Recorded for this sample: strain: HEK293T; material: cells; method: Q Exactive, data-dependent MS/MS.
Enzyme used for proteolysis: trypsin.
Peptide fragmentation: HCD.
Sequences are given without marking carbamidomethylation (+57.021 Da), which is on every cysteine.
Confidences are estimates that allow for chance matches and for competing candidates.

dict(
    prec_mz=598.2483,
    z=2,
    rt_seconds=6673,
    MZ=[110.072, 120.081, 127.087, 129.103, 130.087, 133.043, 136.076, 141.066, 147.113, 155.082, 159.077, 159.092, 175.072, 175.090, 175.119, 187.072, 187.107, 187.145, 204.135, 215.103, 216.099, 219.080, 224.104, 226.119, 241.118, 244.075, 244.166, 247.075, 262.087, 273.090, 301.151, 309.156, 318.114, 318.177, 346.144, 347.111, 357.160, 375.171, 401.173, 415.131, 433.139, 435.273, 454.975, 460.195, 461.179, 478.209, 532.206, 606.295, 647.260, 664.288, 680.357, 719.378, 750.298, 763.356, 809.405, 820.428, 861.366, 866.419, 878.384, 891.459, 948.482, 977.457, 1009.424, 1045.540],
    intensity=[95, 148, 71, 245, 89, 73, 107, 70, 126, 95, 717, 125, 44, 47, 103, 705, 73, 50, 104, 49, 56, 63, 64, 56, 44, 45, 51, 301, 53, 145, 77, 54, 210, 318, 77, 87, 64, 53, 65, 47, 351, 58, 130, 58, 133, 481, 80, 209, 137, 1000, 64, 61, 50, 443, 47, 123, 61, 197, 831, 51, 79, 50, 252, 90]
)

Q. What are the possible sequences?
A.
1. DAMDVWCNGK | 0.99

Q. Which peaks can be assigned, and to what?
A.
129.103  y1-H2O
130.087  y1-NH3
133.043  C(cam) immonium
147.113  y1
159.077  a2
159.092  W immonium
187.072  b2
187.107  y2-NH3
204.135  y2
215.103  internal DV
219.080  internal MD-CO
247.075  internal MD
301.151  y3-NH3
318.114  b3
318.177  y3
346.144  internal MDV
415.131  b4-H2O
433.139  b4
460.195  y4-H2O
461.179  y4-NH3
478.209  y4
532.206  b5
647.260  y5-NH3
664.288  y5
763.356  y6
878.384  y7
1009.424  y8

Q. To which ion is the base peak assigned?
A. The peak at m/z 664.288 comes from y5, that is, the last 5 residues (WCNGK), charge 1+.

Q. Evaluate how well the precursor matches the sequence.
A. The expected m/z is 598.2472, making the error +1.9 ppm.

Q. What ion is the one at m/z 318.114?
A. The ion observed at m/z 318.114 is b3. It represents the first 3 residues (DAM), charge 1+.